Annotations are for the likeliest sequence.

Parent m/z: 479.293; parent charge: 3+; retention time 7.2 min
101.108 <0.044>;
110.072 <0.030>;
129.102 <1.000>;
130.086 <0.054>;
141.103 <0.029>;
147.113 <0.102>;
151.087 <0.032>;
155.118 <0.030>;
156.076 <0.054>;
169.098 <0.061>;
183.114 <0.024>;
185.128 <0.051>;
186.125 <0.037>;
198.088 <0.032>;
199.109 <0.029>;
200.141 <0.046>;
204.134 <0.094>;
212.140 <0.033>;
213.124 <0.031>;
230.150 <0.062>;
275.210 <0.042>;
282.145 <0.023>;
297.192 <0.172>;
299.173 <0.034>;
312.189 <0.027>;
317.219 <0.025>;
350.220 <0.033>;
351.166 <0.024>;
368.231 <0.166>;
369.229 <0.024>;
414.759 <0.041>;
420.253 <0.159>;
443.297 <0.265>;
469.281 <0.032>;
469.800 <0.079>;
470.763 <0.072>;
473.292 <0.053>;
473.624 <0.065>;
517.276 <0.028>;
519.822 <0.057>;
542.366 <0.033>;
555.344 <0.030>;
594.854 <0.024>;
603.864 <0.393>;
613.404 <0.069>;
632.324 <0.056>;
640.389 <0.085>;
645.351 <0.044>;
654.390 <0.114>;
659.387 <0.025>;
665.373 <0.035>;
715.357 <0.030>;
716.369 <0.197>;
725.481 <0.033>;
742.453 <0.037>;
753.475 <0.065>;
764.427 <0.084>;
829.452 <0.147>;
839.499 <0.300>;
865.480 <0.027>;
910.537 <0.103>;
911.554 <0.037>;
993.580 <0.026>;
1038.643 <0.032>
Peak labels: 147.113: y1 | 275.210: y2 | 443.297: y4 | 542.366: y5 | 613.404: y6 | 742.453: y7 | 839.499: y8 | 420.253: y8²⁺ | 910.537: y9 | 1038.643: y10 | 519.822: y10²⁺ | 555.344: y11²⁺ | 603.864: y12²⁺ | 654.390: y13²⁺ | 230.150: b2 | 993.580: b10 | 129.102: y1-H2O | 130.086: y1-NH3 | 594.854: y12-H2O²⁺ | 212.140: b2-H2O | 213.124: b2-NH3 | 101.108: a1 | 473.292: precursor-H2O³⁺ | 473.624: precursor-NH3³⁺ | 297.192: int. PAK | 368.231: int. PAKA
Best match: KTPAKAPEAVPAKK
Estimated probability: 99%
Modifications: none
Formula: C65H114N18O18
Calculated mass: 1434.8558 Da
Matched intensity: 65%
Bonds covered: 12 of 13
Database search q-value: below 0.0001
Protein: RNA polymerase sigma factor SigA (sigA, B2UM02)
Protein's organism: Akkermansia muciniphila
Stretches of unproven order: P11-A12

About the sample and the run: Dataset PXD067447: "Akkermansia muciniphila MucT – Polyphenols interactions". The sample analysed here came from Akkermansia muciniphila ATCC BAA-835. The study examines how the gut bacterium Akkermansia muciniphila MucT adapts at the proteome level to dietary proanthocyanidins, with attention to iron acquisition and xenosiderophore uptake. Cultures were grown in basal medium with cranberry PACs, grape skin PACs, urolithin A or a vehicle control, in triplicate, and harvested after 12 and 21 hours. Sample details: strain: MucT (ATCC BAA-835); material: cells; medium: basal medium; treatment: vehicle control; time: 12 h. Digestion: trypsin. Measured on Orbitrap Exploris 480 (HCD).